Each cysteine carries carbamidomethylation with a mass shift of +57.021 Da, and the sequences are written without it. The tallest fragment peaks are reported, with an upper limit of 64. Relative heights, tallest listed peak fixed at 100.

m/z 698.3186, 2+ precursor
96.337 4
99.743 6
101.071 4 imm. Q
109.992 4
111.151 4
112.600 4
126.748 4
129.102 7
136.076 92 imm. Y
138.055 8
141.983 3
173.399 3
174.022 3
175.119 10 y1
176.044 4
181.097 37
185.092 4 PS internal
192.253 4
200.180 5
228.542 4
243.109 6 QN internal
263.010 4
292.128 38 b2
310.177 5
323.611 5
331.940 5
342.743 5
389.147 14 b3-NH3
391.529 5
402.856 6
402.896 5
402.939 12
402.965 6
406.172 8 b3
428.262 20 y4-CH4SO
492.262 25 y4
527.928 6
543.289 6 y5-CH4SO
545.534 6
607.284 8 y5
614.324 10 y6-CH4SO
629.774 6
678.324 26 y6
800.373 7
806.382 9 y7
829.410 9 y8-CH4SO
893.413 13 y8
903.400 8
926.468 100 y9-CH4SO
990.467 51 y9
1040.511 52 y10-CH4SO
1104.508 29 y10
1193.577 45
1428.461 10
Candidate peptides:
1. YQNPSQADGLM[Oxidation]R: secure
Molecular formula: C57H90N18O21S | Theoretical neutral mass: 1394.6249 Da | Precursor mass error: -1.6 ppm | Matched intensity: 68% | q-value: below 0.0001 | From protein: Putative snare protein ykt6 (G4VBI3) | Protein positions: 130-141 | Taxon: Schistosoma mansoni | Observed mass: 1394.623 Da | Order taken from the database: Y1-Q2, G9-M11

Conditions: Taxon: Schistosoma mansoni. The sample: material: esophageal fragment of adult worm; time: adult, 45 days after mouse infection. Digestion of the proteins employed trypsin. Instrument | Q Exactive HF.